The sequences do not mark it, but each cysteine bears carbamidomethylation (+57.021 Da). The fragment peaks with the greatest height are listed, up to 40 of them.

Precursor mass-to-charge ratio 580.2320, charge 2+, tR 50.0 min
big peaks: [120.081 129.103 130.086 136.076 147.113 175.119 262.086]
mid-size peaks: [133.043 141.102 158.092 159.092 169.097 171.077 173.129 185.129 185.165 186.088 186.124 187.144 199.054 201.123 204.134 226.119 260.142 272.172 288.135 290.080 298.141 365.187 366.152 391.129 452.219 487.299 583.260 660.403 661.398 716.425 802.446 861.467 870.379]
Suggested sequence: CETWMSSMK
Assignment confidence: secure
Modifications: only the fixed ones
Molecular formula: C47H74N12O16S3
Precursor error: -1.2 ppm
Stretches of unproven order: C1-E2, S7-M8
Fragment matches: 129.103 -> y1-H2O | 130.086 -> y1-NH3 | 133.043 -> a1 | 147.113 -> y1 | 159.092 -> imm. W | 260.142 -> y2-H2O | 262.086 -> a2 | 290.080 -> b2 | 365.187 -> y3 | 391.129 -> b3 | 452.219 -> y4 | 583.260 -> y5 | 870.379 -> y7

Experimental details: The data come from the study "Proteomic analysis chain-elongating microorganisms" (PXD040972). Conditions of this sample: organism: Clostridium kluyveri-dominated enrichment culture; material: cell pellet; medium: mineral medium. enzyme=trypsin. Which instrument and fragmentation? Q Exactive and HCD.